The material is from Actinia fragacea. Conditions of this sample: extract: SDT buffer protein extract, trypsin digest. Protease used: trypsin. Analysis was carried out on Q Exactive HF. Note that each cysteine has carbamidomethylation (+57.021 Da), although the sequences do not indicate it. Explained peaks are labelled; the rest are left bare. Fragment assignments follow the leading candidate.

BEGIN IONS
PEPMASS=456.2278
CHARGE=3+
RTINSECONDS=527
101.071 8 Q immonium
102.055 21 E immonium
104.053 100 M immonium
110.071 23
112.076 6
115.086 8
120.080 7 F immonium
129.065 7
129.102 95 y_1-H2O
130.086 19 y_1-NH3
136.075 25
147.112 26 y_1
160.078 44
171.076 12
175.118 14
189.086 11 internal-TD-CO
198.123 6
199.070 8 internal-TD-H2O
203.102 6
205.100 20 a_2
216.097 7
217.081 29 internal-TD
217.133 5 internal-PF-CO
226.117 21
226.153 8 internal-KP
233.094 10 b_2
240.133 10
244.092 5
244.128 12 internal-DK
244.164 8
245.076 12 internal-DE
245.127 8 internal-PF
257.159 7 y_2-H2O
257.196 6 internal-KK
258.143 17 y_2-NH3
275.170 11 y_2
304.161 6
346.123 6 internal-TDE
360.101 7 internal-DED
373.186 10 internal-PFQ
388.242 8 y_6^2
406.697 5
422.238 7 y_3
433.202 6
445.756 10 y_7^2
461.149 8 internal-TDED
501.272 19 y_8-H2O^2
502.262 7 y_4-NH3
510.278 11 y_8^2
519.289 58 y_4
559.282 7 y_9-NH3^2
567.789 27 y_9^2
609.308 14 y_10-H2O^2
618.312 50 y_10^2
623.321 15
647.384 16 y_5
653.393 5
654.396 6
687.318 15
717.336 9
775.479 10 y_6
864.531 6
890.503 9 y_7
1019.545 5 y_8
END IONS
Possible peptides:
- MTDEDKKPFQK (99%)
Mods: none
Chemical formula: C59H95N15O20S
Precursor error: +1.3 ppm
Bond coverage: 10 of 10
From protein: High mobility group protein B1-like isoform X1 (LOC116287348, A0A6P8HBL0)
Residues: 109-119
Precursor neutral mass: 1365.662 Da